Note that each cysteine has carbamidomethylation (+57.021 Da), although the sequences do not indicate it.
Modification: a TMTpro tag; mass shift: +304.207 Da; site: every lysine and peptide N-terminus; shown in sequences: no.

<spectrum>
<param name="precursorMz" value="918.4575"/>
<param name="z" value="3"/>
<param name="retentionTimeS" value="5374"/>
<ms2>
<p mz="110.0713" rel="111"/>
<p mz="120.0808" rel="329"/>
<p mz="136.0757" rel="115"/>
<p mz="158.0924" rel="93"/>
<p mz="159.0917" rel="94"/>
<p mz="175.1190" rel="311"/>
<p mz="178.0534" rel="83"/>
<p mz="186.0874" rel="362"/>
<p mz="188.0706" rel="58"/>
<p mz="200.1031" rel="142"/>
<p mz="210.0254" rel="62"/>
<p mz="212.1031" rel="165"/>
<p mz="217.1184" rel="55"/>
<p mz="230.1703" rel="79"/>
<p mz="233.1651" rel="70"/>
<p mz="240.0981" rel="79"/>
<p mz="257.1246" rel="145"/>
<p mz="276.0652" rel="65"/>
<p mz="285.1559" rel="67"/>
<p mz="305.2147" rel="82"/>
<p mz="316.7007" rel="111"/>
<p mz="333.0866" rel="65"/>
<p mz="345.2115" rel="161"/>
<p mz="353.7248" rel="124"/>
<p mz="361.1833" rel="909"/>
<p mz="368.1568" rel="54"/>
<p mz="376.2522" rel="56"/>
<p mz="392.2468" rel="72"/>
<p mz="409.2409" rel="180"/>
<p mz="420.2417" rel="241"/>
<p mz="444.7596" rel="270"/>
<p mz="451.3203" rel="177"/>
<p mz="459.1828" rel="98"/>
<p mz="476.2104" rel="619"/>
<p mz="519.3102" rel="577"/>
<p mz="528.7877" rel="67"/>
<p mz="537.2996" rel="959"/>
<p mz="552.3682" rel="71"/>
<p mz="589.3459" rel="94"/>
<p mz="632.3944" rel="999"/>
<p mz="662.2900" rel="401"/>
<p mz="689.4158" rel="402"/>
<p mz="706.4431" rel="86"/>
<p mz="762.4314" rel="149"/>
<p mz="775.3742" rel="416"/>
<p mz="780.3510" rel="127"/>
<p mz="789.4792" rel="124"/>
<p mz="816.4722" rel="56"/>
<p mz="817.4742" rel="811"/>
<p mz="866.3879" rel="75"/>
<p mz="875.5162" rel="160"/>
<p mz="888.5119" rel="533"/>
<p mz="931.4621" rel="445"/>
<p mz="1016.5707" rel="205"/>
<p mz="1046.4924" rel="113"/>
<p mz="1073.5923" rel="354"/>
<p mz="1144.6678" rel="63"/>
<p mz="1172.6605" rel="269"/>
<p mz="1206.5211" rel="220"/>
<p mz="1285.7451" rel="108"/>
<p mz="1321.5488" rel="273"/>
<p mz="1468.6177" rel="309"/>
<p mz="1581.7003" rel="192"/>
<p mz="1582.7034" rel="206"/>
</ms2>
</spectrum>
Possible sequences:
  DVLGQAQGVLFDCDGVLWN[+0.9840]GER, high
Calculated mass: 2752.3451 Da; Mass error: +2.0 ppm; Intensity explained: 74%; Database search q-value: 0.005; Observed mass: 2752.351 Da; Order not fixed by the main ion series: G15-V16, G20-E21
What each peak is:
m/z 120.0808: Imm-F
m/z 158.0924: y1-NH3
m/z 159.0917: Imm-W
m/z 175.1190: y1
m/z 186.0874: int. GQ
m/z 200.1031: int. QA
m/z 257.1246: int. GQA
m/z 276.0652: int. DC
m/z 285.1559: int. QGV
m/z 305.2147: tag ion
m/z 333.0866: int. CDG
m/z 361.1833: y3
m/z 392.2468: a1
m/z 420.2417: b1
m/z 459.1828: y4-NH3
m/z 476.2104: y4
m/z 519.3102: b2
m/z 632.3944: b3
m/z 662.2900: y5
m/z 689.4158: b4
m/z 775.3742: y6
m/z 789.4792: a5
m/z 817.4742: b5
m/z 888.5119: b6
m/z 931.4621: y8
m/z 1016.5707: b7
m/z 1046.4924: y9
m/z 1073.5923: b8
m/z 1144.6678: a9
m/z 1172.6605: b9
m/z 1206.5211: y10
m/z 1285.7451: b10
m/z 1321.5488: y11
m/z 1468.6177: y12
m/z 1581.7003: y13
m/z 1582.7034: y13 isotope

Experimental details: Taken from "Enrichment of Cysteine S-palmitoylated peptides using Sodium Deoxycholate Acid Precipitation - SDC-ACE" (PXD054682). Species in the dataset: Acyrthosiphon pisum and Mus musculus. Sample conditions: material: tissue membrane protein fraction (pooled TMT mix of six tissues); tmt channels: kidney, heart, brain, liver, brown adipose tissue, white adipose tissue (2 replicates each), tissue mixture; extract: SDC-ACE enriched de-palmitoylated peptides; method: TMTpro labelling, high pH RP fractionation, Orbitrap Exploris 480, HCD; fraction: high pH fraction 05. Protease for the digest: trypsin. The experiment used HCD for fragmentation.